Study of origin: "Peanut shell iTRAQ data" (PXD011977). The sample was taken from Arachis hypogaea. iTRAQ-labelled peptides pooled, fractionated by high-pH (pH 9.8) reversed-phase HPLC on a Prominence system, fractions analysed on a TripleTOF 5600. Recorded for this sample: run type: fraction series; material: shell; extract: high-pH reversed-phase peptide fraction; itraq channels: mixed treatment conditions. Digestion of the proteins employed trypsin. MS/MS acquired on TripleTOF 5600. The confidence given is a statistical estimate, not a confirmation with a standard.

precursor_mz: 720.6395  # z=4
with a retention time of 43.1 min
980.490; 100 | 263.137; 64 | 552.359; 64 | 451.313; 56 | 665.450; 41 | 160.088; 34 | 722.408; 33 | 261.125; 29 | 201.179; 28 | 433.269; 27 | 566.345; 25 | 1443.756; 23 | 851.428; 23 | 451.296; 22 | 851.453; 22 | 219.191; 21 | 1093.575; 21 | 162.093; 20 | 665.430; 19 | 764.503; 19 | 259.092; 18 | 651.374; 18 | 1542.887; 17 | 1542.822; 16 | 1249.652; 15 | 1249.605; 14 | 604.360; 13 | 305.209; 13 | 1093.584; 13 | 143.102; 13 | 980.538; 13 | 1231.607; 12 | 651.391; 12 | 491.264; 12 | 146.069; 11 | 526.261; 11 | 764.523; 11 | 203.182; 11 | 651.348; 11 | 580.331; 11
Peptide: [iTRAQ8plex]-FISVENQHLAVPEAIDFVDK[iTRAQ8plex] 60%; else none of these 40%
Assignments:
980.490; 100 = ? | 263.137; 64 = ? | 552.359; 64 = ? | 451.313; 56 = y1+ | 665.450; 41 = ? | 160.088; 34 = ? | 722.408; 33 = b10++ | 261.125; 29 = ? | 201.179; 28 = ? | 433.269; 27 = ? | 566.345; 25 = y2+ | 1443.756; 23 = ? | 851.428; 23 = ? | 451.296; 22 = ? | 851.453; 22 = ? | 219.191; 21 = ? | 1093.575; 21 = ? | 162.093; 20 = ? | 665.430; 19 = ? | 764.503; 19 = ? | 259.092; 18 = ? | 651.374; 18 = ? | 1542.887; 17 = b11+ | 1542.822; 16 = ? | 1249.652; 15 = ? | 1249.605; 14 = ? | 604.360; 13 = ? | 305.209; 13 = ? | 1093.584; 13 = ? | 143.102; 13 = ? | 980.538; 13 = ? | 1231.607; 12 = ? | 651.391; 12 = ? | 491.264; 12 = ? | 146.069; 11 = ? | 526.261; 11 = ? | 764.523; 11 = ? | 203.182; 11 = ? | 651.348; 11 = ? | 580.331; 11 = ?
Looks chimeric with: [iTRAQ8plex]-QFAAEEISSMVLTK[iTRAQ8plex] (3+), giving 651.374 b3+, 665.450 y3+, 764.523 y4+, 851.453 b5+, 1093.584 b7+